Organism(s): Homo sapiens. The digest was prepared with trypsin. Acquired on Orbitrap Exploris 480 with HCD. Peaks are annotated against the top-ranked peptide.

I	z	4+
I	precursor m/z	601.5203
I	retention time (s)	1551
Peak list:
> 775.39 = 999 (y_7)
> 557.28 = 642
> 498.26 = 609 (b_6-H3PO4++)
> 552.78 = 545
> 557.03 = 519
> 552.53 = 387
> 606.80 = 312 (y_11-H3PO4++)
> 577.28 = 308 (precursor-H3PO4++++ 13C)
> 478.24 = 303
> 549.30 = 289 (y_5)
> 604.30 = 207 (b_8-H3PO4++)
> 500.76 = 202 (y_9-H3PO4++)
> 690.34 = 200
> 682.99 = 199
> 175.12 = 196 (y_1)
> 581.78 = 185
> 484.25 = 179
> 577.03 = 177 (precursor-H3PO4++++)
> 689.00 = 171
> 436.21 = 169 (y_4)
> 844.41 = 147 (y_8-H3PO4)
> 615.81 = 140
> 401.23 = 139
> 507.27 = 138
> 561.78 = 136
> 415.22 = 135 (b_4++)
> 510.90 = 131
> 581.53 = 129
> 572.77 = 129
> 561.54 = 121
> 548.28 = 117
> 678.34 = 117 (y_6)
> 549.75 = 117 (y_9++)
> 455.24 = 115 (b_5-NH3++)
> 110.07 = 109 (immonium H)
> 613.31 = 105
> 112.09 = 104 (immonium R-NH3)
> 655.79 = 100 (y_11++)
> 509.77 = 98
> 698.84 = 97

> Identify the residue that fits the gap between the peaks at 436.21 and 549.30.
They sit 113.09 apart, and that matches leucine or isoleucine (L/I) (residue mass 113.08).

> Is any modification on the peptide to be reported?
Yes. Modification list: a TMTpro tag on the N-terminus, carbamidomethylation on C3, phosphorylation on S6 and phosphorylation on S10.

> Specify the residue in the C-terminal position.
Arginine [R].

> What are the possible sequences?
  (tmtpro)-RHC(cam)APS(ph)PDRS(ph)PELSSSR 99%

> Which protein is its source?
RNA-binding protein 15 (RBM15, Q96T37), residues 665 to 681.

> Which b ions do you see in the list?
b4.